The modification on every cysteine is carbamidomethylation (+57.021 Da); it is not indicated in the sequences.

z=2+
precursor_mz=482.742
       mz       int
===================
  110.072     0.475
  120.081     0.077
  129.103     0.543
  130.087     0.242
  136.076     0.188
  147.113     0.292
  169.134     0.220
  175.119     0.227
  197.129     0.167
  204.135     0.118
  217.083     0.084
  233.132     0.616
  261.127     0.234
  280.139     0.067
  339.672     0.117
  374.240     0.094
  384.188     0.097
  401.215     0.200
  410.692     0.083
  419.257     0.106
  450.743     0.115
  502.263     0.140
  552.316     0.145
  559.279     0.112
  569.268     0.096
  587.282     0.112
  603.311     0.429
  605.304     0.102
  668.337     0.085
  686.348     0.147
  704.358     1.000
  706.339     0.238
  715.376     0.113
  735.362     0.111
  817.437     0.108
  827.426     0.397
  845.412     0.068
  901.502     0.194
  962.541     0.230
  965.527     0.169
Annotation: 175.119 y1+ +R; 401.215 y3+ +PE; 502.263 y4+ +T; 603.311 y5+ +T; 704.358 y6+ +T; 817.437 y7+ +L; 261.127 b2+ +M[Oxidation]L; 384.188 y3-NH3+; 686.348 y6-H2O+; 197.129 b2-CH4SO+; 233.132 a2+; 450.743 precursor-CH4SO++
Peptide call: M[Oxidation]LTTTPER
Match confidence: 99%
Modifications: oxidation on M1
Chemical formula: C39H69N11O15S
Calculated mass: 963.4695 Da
Matched intensity: 42%
Bond coverage: 6 of 7
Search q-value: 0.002
Source protein: MSP domain-containing protein (Tb11.01.4810, Q382L3)
Taxon: Trypanosoma brucei
Precursor neutral mass: 963.469 Da
Order not shown by the fragments: P6-E7

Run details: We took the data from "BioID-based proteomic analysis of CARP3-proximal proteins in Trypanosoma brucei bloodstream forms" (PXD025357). Species sampled: Trypanosoma brucei. The sample: material: cells; time: bloodstream form. Digestion protease: trypsin. The data come from Q Exactive. The peak lists were processed by MaxQuant, which moves fragments of known charge to their 1+ m/z.